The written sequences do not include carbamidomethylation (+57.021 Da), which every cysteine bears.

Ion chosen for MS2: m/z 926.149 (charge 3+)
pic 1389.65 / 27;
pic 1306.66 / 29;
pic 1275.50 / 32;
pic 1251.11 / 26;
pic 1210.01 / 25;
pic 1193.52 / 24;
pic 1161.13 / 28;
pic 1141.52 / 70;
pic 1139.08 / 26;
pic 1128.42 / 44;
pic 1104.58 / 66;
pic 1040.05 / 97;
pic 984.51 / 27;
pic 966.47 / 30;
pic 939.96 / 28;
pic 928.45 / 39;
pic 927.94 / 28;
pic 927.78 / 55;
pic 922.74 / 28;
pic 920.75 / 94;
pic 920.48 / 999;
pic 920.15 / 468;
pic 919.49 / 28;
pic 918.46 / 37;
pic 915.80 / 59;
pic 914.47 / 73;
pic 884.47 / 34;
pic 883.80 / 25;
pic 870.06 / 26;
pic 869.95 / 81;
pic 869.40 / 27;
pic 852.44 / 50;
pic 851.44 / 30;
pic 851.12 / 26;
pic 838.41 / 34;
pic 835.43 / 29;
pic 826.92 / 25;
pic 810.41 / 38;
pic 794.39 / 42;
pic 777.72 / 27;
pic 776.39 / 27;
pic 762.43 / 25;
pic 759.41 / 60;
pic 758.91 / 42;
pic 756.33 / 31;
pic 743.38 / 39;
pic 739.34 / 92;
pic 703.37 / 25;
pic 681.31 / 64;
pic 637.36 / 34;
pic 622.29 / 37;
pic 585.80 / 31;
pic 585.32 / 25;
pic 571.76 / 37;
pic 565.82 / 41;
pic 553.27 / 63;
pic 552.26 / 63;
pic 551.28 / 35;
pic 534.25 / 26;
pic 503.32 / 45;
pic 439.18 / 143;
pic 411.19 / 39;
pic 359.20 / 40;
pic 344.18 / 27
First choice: QPTELELNIAEHQGSHFTQIATALK (confidence 0.90)
Mods: none
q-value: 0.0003
Observed mass: 2775.425 Da
Residues the ladder does not order: Q1-P2, T3-E4, L7-I9, A10-F17, T18-I20, A21-K25
Marked peaks:
- y5, 503.32
- y16++, 869.95
- y19++, 1040.05
- y20++, 1104.58
- y21++, 1161.13
- y23+++, 851.12
- b17++, 966.47
- b4-NH3, 439.18
- b5-H2O, 551.28
- b6-NH3, 681.31
- b13-H2O++, 743.38
- b24-H2O++, 1306.66
- parent-H2O+++, 920.15
- parent-NH3+++, 920.48

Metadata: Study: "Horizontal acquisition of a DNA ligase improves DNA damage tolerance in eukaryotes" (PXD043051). Species of origin: Adineta vaga. The peptides result from digestion with trypsin. Spectra were acquired on timsTOF Pro.